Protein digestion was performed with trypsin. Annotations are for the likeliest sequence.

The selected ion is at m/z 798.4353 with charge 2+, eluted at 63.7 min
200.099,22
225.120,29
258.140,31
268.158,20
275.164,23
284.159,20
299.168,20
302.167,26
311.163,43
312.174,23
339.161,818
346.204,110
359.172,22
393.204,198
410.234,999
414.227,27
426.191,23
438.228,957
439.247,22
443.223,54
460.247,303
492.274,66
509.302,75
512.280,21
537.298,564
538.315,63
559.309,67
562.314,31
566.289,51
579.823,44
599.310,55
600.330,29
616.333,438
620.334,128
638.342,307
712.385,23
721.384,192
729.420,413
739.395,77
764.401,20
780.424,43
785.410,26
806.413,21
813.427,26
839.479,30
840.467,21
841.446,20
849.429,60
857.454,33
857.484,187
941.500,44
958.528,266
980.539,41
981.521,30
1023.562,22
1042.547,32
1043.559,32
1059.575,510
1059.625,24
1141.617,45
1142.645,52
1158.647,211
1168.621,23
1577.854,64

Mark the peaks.
  275.164 y(2)
  346.204 y(3)
  460.247 y(4)
  559.309 y(5)
  616.333 y(6)
  729.420 y(7)
  857.484 y(8)
  958.528 y(9)
  1059.575 y(10)
  1158.647 y(11)
  579.823 y(11) 2+
  225.120 b(2)
  339.161 b(3)
  438.228 b(4)
  537.298 b(5)
  638.342 b(6)
  739.395 b(7)
  980.539 b(9)
  258.140 y(2)-NH3
  443.223 y(4)-NH3
  599.310 y(6)-NH3
  712.385 y(7)-NH3
  840.467 y(8)-NH3
  941.500 y(9)-NH3
  1042.547 y(10)-NH3
  1141.617 y(11)-NH3
  620.334 b(6)-H2O
  721.384 b(7)-H2O
  849.429 b(8)-H2O
  311.163 a(3)
  410.234 a(4)
  509.302 a(5)
  200.099 int AQ
  284.159 int VTT-H2O
  299.168 int QLG
  302.167 int VTT
  414.227 int NVVT
  1043.559 y(10)-NH3 13C

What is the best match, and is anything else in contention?
[Gln->pyro-Glu]-QLNVVTTQLGVNAQK - high

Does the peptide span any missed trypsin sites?
Zero.

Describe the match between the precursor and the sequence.
The theoretical m/z is 798.4412, which gives an error of -7.4 ppm.

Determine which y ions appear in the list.
y2, y3, y4, y5, y6, y7, y8, y9, y10 and y11.

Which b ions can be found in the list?
b2, b3, b4, b5, b6, b7 and b9.